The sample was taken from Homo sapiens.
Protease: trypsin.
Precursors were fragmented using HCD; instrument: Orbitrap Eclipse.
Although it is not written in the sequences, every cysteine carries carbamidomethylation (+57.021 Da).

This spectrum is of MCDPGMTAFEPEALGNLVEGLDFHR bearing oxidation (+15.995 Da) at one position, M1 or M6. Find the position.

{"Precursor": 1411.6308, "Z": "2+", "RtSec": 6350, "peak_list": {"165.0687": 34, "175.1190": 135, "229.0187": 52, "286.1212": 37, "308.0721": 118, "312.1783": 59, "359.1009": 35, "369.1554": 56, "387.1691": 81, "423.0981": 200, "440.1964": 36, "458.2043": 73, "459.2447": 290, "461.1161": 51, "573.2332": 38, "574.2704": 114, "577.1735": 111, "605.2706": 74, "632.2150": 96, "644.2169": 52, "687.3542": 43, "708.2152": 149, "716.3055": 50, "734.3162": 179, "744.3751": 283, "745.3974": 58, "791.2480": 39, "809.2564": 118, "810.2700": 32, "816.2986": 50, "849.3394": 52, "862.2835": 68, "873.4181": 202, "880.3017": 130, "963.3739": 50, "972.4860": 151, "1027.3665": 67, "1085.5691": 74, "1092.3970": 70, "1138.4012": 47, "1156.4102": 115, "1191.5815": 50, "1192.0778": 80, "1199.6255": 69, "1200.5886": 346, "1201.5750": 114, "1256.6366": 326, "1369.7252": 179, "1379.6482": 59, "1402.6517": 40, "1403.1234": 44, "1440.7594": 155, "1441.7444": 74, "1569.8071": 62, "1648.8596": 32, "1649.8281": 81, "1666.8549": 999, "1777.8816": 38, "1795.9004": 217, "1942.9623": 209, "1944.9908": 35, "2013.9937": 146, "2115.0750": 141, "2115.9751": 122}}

With the modification on M1 there is a fit to b2 at 308.0721, b3 at 423.0981 and y22^2 at 1200.5886; with it on M6 there is not. The site turns out to be M1: M(ox)CDPGMTAFEPEALGNLVEGLDFHR.

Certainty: 99%
Ions assigned: 175.1190 [y1], 312.1783 [y2], 459.2447 [y3], 574.2704 [y4], 687.3542 [y5], 744.3751 [y6], 873.4181 [y7], 972.4860 [y8], 1085.5691 [y9], 1199.6255 [y10], 1256.6366 [y11], 1369.7252 [y12], 1440.7594 [y13], 1569.8071 [y14], 1666.8549 [y15], 1795.9004 [y16], 1942.9623 [y17], 2013.9937 [y18], 2115.0750 [y19], 1200.5886 [y22^2], 308.0721 [b2], 423.0981 [b3], 577.1735 [b5], 708.2152 [b6], 809.2564 [b7], 880.3017 [b8], 1027.3665 [b9], 1156.4102 [b10], 1648.8596 [y15-H2O], 1649.8281 [y15-NH3], 1777.8816 [y16-H2O], 1191.5815 [y22-H2O^2], 1192.0778 [y22-NH3^2], 359.1009 [b3-CH4SO], 644.2169 [b6-CH4SO], 791.2480 [b7-H2O], 816.2986 [b8-CH4SO], 862.2835 [b8-H2O], 963.3739 [b9-CH4SO], 1138.4012 [b10-H2O], 1403.1234 [precursor-NH3^2], 286.1212 [internal PGM], 387.1691 [internal PGMT], 458.2043 [internal PGMTA], 605.2706 [internal PGMTAF]